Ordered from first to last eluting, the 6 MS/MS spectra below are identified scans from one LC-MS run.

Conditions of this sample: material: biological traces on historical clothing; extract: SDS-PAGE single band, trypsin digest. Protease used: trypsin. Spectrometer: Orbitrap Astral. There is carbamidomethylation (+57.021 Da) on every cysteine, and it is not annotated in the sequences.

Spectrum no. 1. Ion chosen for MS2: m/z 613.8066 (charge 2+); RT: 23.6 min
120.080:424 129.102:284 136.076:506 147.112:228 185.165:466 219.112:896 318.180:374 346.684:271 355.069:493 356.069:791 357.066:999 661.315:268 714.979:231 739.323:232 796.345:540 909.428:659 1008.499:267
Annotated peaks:
b2	219.112
y8	909.428
y7	796.345
imm(Y)	136.076
imm(F)	120.080
b3	318.180
y1-H2O	129.102
y9	1008.499
y6	739.323
y1	147.112
Call: FAVLGYDDAQK
Match confidence: very strong, 99%

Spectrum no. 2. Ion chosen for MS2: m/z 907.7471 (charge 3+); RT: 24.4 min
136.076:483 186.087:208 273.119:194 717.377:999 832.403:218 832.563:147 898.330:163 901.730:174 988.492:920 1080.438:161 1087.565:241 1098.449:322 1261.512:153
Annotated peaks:
y7	717.377
y10	988.492
imm(Y)	136.076
b10	1098.449
y11	1087.565
y8	832.403
int GQ	186.087
int SGQ	273.119
b8	898.330
b10-H2O	1080.438
b11	1261.512
Call: DGNPHDFDSLYTSGQVGVDPSTGEVK
Match confidence: strong, 90%

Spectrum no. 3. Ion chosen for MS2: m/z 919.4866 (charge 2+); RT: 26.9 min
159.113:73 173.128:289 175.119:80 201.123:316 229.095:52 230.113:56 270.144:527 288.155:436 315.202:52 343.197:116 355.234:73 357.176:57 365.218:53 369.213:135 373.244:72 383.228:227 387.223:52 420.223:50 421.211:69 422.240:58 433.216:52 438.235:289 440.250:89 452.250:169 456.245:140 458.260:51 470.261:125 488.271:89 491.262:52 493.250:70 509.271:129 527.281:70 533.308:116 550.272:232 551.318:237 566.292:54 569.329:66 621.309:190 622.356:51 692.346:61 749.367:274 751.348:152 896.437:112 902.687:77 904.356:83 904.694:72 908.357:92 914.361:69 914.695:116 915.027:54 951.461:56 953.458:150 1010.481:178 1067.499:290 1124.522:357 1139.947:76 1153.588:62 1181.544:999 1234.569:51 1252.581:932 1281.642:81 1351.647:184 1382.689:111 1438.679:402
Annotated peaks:
b4	343.197
y14	1382.689
y13	1281.642
y1	175.119
y11	1153.588
b3	230.113
a4	315.202
Call: GTALITGASTGIGSIYAER
Match confidence: strong, 90%
Apparently also in the isolation window: SISISVAGGGGGFGAAGGFGGR, charge 2, m/z 919.96; its peaks: b2 201.123, b3 288.155, b5 488.271, y5 493.250, y6 550.272, y7 621.309, y8 692.346, y9 749.367, y10 896.437, y11 953.458, y12 1010.481, y13 1067.499, y14 1124.522, y15 1181.544, y16 1252.581, y17 1351.647, y18 1438.679

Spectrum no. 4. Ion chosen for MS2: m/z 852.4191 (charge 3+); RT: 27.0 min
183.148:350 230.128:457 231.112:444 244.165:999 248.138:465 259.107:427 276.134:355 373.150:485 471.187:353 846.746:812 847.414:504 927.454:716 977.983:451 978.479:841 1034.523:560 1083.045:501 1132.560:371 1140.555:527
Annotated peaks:
y2	244.165
y18^2+ isotope	978.479
precursor-NH3^3+	846.746
y17^2+	927.454
y19^2+	1034.523
y21^2+	1140.555
y20^2+	1083.045
b3-H2O	373.150
a2	248.138
y18^2+	977.983
b2-NH3	259.107
y10	1132.560
b2	276.134
b4-NH3	471.187
Call: QFDPLTGSPITHEACDQLTVTPK
Match confidence: strong, 90%

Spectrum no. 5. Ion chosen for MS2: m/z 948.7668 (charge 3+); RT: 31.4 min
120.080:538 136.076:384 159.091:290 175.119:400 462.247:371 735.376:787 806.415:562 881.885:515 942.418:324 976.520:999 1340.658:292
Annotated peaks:
y9	976.520
y6	735.376
y7	806.415
imm(F)	120.080
y1	175.119
imm(Y)	136.076
y3	462.247
y12	1340.658
imm(W)	159.091
Call: FNDEAQALEWANDSNYGLASSVWTR
Match confidence: strong, 90%

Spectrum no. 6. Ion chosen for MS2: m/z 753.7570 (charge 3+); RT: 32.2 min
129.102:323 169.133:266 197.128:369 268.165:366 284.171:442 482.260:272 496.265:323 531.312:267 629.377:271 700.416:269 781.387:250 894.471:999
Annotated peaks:
b8	894.471
y2	284.171
int PV	197.128
int PVA	268.165
b9^2+	496.265
y1-H2O	129.102
int PVAVD	482.260
y5	629.377
y6	700.416
int PV-CO	169.133
b7	781.387
Call: YGYKPTAIPVAVDALAVFVHK
Match confidence: strong, 90%